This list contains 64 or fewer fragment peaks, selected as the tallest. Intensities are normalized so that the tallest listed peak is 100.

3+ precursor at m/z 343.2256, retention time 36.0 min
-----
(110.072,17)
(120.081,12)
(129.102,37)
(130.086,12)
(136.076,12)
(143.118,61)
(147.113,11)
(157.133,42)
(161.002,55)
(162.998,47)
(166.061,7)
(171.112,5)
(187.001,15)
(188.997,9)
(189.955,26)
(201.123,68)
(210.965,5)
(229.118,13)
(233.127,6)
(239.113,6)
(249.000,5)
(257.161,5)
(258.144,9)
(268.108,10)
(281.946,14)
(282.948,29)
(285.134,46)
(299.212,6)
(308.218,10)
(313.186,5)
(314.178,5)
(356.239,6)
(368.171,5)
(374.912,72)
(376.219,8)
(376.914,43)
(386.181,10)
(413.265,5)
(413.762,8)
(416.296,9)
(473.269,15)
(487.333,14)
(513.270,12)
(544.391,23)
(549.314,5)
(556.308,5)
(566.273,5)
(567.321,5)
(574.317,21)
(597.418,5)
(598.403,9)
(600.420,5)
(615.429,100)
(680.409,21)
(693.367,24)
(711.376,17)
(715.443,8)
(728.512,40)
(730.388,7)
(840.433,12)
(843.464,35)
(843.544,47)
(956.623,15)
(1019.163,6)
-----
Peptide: ALDIAKRLK
ID confidence: 99%
Next best: -
Formula: C46H86N14O12
Monoisotopic mass: 1026.6550 Da
Precursor mass error: +0.0 ppm
Explained intensity: 30%
Source protein: Arf-GAP with SH3 domain, ANK repeat and PH domain-containing protein 1 (ASAP1, Q9ULH1)
Position in protein: 673-681
Taxon: Homo sapiens
Observed mass: 1026.655 Da
Order not fixed by the main ion series: R7-L8
Matched peaks: 615.429 = y5+ | 843.544 = y7+ | 157.133 = a2+ | 728.512 = y6+ | 129.102 = y1-H2O+ | 544.391 = y4+ | 956.623 = y8+ | 130.086 = y1-NH3+ | 147.113 = y1+ | 308.218 = y5++ | 598.403 = y5-NH3+ | 416.296 = y3+ | 413.762 = y7-NH3++ | 356.239 = int AKR | 413.265 = y7-H2O++

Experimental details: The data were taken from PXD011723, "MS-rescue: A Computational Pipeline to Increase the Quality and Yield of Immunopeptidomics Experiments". Sample: Homo sapiens. Experimental condition: strain: Jurkat; material: cells; health: T-cell acute lymphoblastic leukemia; treatment: lysis with sodium deoxycholate; dose: 0.25% (w/v); extract: HLA class I immunoprecipitation (W6/32); fraction: pooled even fractions. The spectra come from peptides that were not subjected to protease digestion. The peptides were measured on Orbitrap Fusion Lumos.